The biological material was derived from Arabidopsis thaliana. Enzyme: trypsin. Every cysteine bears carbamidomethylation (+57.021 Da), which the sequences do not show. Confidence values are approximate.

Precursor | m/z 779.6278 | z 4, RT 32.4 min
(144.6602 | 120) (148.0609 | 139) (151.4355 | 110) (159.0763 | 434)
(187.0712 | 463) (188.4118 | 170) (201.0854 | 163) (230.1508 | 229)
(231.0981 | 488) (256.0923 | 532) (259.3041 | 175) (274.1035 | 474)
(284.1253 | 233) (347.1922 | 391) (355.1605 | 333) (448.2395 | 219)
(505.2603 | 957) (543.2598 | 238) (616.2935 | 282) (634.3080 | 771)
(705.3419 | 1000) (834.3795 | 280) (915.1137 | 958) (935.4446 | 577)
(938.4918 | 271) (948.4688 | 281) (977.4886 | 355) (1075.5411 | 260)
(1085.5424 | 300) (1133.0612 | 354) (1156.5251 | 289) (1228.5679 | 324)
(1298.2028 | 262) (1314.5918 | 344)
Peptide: DASVETAKPDAAASGEGEKPVAVTEAEGTKAE (prob. 90%)
Molecular formula: C129H211N35O54
Monoisotopic mass: 3114.4841 Da
Intensity explained: 70%
Backbone bonds with an ion: 11 of 31
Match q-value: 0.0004
Order not shown by the fragments: D1-A2, E5-A11, A12-T24, K30-A31
Interpreted peaks:
(144.6602 | 120) [?] (148.0609 | 139) [y1] (151.4355 | 110) [?] (159.0763 | 434) [a2]
(187.0712 | 463) [b2] (188.4118 | 170) [?] (201.0854 | 163) [y2-H2O] (230.1508 | 229) [int(TK)]
(231.0981 | 488) [int(ET)] (256.0923 | 532) [b3-H2O] (259.3041 | 175) [?] (274.1035 | 474) [b3]
(284.1253 | 233) [int(PDA)] (347.1922 | 391) [y3] (355.1605 | 333) [b4-H2O] (448.2395 | 219) [y4]
(505.2603 | 957) [y5] (543.2598 | 238) [b11^2] (616.2935 | 282) [y6-H2O] (634.3080 | 771) [y6]
(705.3419 | 1000) [y7] (834.3795 | 280) [y8] (915.1137 | 958) [y28^3] (935.4446 | 577) [?]
(938.4918 | 271) [?] (948.4688 | 281) [?] (977.4886 | 355) [?] (1075.5411 | 260) [?]
(1085.5424 | 300) [?] (1133.0612 | 354) [b24-NH3^2] (1156.5251 | 289) [?] (1228.5679 | 324) [?]
(1298.2028 | 262) [?] (1314.5918 | 344) [?]